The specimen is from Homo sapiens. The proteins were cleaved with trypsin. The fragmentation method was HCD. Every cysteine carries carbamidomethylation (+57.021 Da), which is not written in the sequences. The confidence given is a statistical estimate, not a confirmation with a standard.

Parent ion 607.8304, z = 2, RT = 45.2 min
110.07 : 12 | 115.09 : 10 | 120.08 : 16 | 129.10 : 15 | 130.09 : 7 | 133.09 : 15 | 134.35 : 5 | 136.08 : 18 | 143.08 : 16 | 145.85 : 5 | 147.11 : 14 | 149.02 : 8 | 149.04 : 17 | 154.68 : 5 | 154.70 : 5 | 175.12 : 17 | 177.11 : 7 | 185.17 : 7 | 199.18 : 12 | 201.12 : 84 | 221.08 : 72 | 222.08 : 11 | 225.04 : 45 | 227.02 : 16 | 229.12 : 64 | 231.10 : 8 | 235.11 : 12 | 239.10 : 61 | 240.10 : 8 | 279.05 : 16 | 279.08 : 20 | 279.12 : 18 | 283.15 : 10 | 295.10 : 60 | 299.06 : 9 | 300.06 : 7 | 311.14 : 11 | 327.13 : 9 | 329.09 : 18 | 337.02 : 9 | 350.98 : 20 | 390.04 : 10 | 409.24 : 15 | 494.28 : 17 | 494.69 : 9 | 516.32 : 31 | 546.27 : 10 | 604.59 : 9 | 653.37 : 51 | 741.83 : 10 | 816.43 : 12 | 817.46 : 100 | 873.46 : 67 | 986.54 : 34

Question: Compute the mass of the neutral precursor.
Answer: 1213.646 Da, the result of (m/z minus 1.00728) times 2.

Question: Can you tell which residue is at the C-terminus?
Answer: R, that is, arginine.

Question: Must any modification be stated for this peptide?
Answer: Yes, specifically deamidation on Q9.

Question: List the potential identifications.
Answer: DILGYHVIQ(+0.98)R
Match probability: 99%

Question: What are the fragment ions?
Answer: [(110.07, "imm. H"), (136.08, "imm. Y"), (175.12, "y1"), (201.12, "a2"), (229.12, "b2"), (516.32, "y4"), (653.37, "y5"), (816.43, "y6"), (873.46, "y7"), (986.54, "y8")]

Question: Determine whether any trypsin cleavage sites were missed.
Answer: None were missed.

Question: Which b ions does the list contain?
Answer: b2.